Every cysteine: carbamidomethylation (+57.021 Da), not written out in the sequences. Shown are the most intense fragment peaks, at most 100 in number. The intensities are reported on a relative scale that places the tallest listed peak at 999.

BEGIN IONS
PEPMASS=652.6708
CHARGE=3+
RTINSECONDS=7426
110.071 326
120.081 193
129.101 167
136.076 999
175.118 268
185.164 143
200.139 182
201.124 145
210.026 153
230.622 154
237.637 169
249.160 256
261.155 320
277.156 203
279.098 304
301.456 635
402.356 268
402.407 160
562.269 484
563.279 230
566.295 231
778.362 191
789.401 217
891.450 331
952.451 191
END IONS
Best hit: LDSLHPDLIYNISWNR - highly likely, 90%
Formula: C89H134N24O26 | Error: +0.2 ppm | Matched intensity: 49% | Bonds covered: 7 of 15 | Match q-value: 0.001 | Order taken from the database: L1-H5, P6-D7, N11-I12, S13-N15
Marked peaks:
* 175.118 = y1+ +R
* 562.269 = y4+ +SWN
* 789.401 = y6+ +NI
* 952.451 = y7+ +Y
* 566.295 = b5+
* 778.362 = b7+ +PD
* 891.450 = b8+ +L
* 201.124 = a2+
* 110.071 = immonium H
* 136.076 = immonium Y

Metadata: Species of origin: Sus scrofa domesticus. The peptides result from digestion with trypsin. How were the spectra acquired? On Q Exactive HF, using HCD.